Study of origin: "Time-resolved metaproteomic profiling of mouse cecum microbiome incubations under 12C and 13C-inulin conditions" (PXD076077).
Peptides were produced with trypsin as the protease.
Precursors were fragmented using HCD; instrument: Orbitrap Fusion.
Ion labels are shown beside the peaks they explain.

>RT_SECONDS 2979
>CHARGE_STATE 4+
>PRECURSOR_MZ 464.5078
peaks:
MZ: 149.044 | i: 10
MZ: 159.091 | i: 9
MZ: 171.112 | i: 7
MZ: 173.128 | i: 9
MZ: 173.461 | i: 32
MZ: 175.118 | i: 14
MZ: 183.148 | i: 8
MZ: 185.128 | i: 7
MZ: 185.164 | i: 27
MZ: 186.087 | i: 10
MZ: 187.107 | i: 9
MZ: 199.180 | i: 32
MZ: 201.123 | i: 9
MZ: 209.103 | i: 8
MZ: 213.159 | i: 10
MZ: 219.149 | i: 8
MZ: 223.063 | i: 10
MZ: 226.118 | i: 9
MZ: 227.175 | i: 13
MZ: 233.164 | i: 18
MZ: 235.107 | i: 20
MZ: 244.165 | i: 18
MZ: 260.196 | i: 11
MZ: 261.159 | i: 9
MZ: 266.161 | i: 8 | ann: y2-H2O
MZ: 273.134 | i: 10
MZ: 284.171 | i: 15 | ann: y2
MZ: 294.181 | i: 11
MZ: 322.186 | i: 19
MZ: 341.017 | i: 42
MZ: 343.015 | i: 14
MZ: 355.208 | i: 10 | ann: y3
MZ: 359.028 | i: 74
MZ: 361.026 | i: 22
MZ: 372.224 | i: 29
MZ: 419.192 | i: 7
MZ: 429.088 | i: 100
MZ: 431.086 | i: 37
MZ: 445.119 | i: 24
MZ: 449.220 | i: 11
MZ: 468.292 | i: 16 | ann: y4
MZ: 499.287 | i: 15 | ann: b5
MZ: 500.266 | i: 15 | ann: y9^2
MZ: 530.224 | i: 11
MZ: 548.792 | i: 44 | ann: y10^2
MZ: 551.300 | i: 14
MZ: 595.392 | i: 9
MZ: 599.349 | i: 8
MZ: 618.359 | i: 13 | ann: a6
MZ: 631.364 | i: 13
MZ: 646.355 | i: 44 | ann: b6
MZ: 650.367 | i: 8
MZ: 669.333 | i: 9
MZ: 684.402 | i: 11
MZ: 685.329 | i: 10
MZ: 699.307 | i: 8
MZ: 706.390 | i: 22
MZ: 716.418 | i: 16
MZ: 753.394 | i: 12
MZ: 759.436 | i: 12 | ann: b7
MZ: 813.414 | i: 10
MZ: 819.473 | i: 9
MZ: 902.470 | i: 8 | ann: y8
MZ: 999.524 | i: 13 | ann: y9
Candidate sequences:
1) KVDVGFLPPDGYVLAHK	near certain, 99%
Explained intensity: 19%
Bonds covered: 8 of 16
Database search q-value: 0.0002
Measured neutral mass: 1854.002 Da